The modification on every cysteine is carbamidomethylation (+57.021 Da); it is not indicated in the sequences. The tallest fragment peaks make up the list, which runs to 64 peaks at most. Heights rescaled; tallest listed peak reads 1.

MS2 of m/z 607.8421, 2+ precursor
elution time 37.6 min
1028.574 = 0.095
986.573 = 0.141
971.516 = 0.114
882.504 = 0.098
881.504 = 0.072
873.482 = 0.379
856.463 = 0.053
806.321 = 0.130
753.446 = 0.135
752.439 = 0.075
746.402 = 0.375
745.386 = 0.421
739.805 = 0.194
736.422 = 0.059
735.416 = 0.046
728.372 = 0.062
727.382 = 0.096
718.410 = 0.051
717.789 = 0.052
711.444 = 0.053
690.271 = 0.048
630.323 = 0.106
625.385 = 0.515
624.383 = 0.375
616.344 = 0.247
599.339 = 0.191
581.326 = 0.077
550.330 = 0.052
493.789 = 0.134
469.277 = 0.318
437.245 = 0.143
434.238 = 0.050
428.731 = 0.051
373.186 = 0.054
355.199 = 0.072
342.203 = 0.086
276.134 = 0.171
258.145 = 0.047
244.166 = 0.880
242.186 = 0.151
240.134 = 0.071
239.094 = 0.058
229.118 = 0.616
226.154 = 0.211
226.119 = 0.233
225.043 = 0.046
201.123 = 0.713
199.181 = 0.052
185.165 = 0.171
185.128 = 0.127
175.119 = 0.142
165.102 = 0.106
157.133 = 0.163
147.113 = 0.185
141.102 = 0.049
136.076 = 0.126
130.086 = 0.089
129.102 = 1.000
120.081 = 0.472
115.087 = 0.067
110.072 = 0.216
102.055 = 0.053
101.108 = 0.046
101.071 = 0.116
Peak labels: {"y1 +K": 147.113, "y2 +P": 244.166, "y4 +PQ": 469.277, "y5 +F": 616.344, "y6 +E": 745.386, "y7 +K": 873.482, "y7^2": 437.245, "y8 +L": 986.573, "y8^2": 493.789, "y9^2 +L": 550.330, "b2 +DL": 229.118, "b3 +L": 342.203, "b5 +KE": 599.339, "b6 +F": 746.402, "b8 +PQ": 971.516, "y1-H2O": 129.102, "y1-NH3": 130.086, "y2-H2O": 226.154, "y3-NH3": 355.199, "y6-H2O": 727.382, "y7-NH3": 856.463, "y7-NH3^2": 428.731, "b5-H2O": 581.326, "a2": 201.123, "a6": 718.410, "internal PQ": 226.119, "internal KE-H2O": 240.134, "internal LK": 242.186, "internal KE": 258.145, "internal FPQ": 373.186, "imm Q": 101.071, "imm K": 101.108, "imm E": 102.055, "imm F": 120.081}
Candidate: DLLKEFPQPK (99%)
Mass error: -0.8 ppm; Matched intensity: 68%; Backbone bonds with an ion: 8 of 9; Taxon: Homo sapiens; Neutral mass: 1213.670 Da

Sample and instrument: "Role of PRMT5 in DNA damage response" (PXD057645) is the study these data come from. Sample source (organism): Homo sapiens. The sample: treatment: untreated. Protein digestion was performed with trypsin. Setup: Orbitrap Exploris 240, HCD.